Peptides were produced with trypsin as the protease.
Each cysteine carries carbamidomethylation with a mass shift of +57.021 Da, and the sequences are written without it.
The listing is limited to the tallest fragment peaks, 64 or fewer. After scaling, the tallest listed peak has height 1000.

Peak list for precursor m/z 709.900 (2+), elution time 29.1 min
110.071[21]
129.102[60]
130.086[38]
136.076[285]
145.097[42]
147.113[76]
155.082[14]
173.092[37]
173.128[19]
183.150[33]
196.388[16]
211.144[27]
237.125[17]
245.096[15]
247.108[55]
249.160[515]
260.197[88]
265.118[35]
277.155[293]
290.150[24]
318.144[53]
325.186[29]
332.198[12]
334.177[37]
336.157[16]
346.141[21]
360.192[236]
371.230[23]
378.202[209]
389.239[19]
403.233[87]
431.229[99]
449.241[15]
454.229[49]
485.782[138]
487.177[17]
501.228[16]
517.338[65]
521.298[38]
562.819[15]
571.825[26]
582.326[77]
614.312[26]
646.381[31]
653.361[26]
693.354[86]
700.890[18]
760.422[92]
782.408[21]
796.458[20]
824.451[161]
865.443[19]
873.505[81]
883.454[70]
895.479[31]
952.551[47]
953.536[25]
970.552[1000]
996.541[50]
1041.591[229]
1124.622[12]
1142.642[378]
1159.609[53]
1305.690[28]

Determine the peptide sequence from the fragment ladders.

The precursor appears at m/z 709.900 with charge 2+; its neutral mass is 1417.785 Da.

y fragments, read from the C-terminus, starting with one water and one proton (19.018):
y1 147.113: +128.095 = K
y2 260.197: +113.084 = L/I
y3 389.239: +129.042 = E
y4 517.338: +128.099 = K
y5 646.381: +129.043 = E
y6 760.422: +114.041 = N
y7 873.505: +113.083 = L/I
y8 970.552: +97.047 = P
y9 1041.591: +71.039 = A
y10 1142.642: +101.051 = T
y11 1305.690: +163.048 = Y
Gap between the last y ion and the whole peptide (MH+): 113.10 = L/I

With a proton (1.007) as the starting point, the b ladder from the N-terminus reads:
b2 277.155: +276.148 = a mass that would fit L/I + Y
b3 378.202: +101.047 = T
b4 449.241: +71.039 = A
b? 1159.609: +710.368 = an open gap
Whole peptide (MH+, less water) minus the last b ion: 241.17 = a mass that would fit K + L/I

The match is the peptide LYTAPLNEKEIK. Its calculated mass is 1417.782 Da. The masses do not tell L from I, so that choice is not read from the ladders.

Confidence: very strong, 99%
Peaks accounted for:
129.102: y1-H2O
130.086: y1-NH3
136.076: immonium Y
145.097: internal-TA-CO
147.113: y1
155.082: internal-TA-H2O
173.092: internal-TA
183.150: internal-PL-CO
211.144: internal-PL
237.125: internal-YT-CO
247.108: internal-YT-H2O
249.160: a2
260.197: y2
265.118: internal-YT
277.155: b2
318.144: internal-YTA-H2O
325.186: internal-PLN
336.157: internal-YTA
360.192: b3-H2O
371.230: y3-H2O
378.202: b3
389.239: y3
431.229: b4-H2O
449.241: b4
454.229: internal-PLNE
485.782: y8++
501.228: internal-NEKE
517.338: y4
521.298: y9++
562.819: y10-H2O++
571.825: y10++
582.326: internal-PLNEK
646.381: y5
653.361: y11++
700.890: parent-H2O++
760.422: y6
873.505: y7
952.551: y8-H2O
953.536: y8-NH3
970.552: y8
1041.591: y9
1124.622: y10-H2O
1142.642: y10
1159.609: b10
1305.690: y11